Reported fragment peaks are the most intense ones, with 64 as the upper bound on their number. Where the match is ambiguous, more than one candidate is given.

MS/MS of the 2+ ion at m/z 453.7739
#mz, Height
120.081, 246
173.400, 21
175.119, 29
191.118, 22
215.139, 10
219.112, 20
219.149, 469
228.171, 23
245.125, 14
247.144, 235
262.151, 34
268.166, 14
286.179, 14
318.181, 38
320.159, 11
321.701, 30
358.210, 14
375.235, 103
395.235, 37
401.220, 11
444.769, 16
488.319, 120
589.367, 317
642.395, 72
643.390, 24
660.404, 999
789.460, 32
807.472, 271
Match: VFATLISR (prob. 0.99)
PTMs: none
Molecular formula: C42H71N11O11
Theoretical neutral mass: 905.5335 Da
Intensity explained: 97%
Backbone bonds with an ion: 7 of 7
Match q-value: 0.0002
Species: Ferrimicrobium acidiphilum
Fragment ions: 175.119 = y1, 262.151 = y2, 375.235 = y3, 488.319 = y4, 589.367 = y5, 660.404 = y6, 807.472 = y7, 247.144 = b2, 318.181 = b3, 245.125 = y2-NH3, 358.210 = y3-NH3, 286.179 = y5-H2O(2+), 642.395 = y6-H2O, 321.701 = y6-H2O(2+), 789.460 = y7-H2O, 395.235 = y7-H2O(2+), 401.220 = b4-H2O, 219.149 = a2, 444.769 = prec-H2O(2+), 191.118 = int FA-CO, 215.139 = int TL, 219.112 = int FA, 320.159 = int FAT, 120.081 = imm. F

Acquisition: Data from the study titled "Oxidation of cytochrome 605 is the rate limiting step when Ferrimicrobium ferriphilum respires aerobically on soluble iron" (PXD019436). The origin of the sample is Ferrimicrobium acidiphilum DSM 19497. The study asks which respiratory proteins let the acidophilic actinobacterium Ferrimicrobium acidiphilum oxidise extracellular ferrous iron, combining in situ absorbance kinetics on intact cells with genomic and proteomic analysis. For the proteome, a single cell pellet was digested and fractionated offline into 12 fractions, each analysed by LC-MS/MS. Sample conditions: run type: fraction series; strain: DSM 19497; material: cells; fraction: basic reverse phase fraction 03. The peptides come from proteins digested with trypsin. Instrument: Orbitrap Fusion; fragmentation: HCD.